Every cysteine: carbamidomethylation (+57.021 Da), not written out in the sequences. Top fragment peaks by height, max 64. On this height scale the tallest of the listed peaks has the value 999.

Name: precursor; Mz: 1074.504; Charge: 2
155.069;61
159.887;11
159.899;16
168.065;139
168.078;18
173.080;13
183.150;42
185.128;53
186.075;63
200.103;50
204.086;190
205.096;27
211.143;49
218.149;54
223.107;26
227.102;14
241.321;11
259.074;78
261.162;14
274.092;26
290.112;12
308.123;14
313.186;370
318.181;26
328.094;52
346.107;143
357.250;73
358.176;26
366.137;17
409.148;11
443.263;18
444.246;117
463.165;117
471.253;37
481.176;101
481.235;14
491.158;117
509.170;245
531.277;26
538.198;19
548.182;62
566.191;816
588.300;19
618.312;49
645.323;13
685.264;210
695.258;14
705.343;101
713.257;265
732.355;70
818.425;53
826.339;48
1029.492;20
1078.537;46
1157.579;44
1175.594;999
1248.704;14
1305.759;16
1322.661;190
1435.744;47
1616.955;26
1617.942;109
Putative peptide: [Gln->pyro-Glu]-QM[Oxidation]SYGFLFPPYLSSSPEAK
P(correct): 0.99
Next best: none
PTMs: cyclisation to pyroglutamate on the N-terminus and oxidation on M2; Molecular formula: C101H142N20O30S; Share of listed intensity explained: 71%; Bond coverage: 14 of 18; Neutral mass: 2146.993 Da
Assignments: [(205.10, "int GF"), (218.15, "y_2"), (227.10, "int PE"), (259.07, "b_2"), (261.16, "int FL"), (290.11, "int SYG-H2O"), (308.12, "int SYG"), (318.18, "int GFL"), (328.09, "b_3-H2O"), (346.11, "b_3"), (358.18, "int PPY"), (444.25, "y_4"), (481.18, "a_4"), (491.16, "b_4-H2O"), (509.17, "b_4"), (531.28, "y_5"), (538.20, "a_5"), (548.18, "b_5-H2O"), (566.19, "b_5"), (588.30, "y_11^2"), (618.31, "y_6"), (645.32, "int PPYLSS"), (685.26, "a_6"), (705.34, "y_7"), (713.26, "b_6"), (818.43, "y_8"), (826.34, "b_7"), (1078.54, "y_10"), (1157.58, "y_11-H2O"), (1175.59, "y_11"), (1322.66, "y_12"), (1435.74, "y_13")]

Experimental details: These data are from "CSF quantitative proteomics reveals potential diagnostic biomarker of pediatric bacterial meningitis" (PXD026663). The sample analysed here came from Homo sapiens. Sample details: material: cerebrospinal fluid. Digestion of the proteins employed trypsin. Source instrument: Q Exactive. Processing: isotope clusters collapsed and converted to charge 1; other peaks left as measured.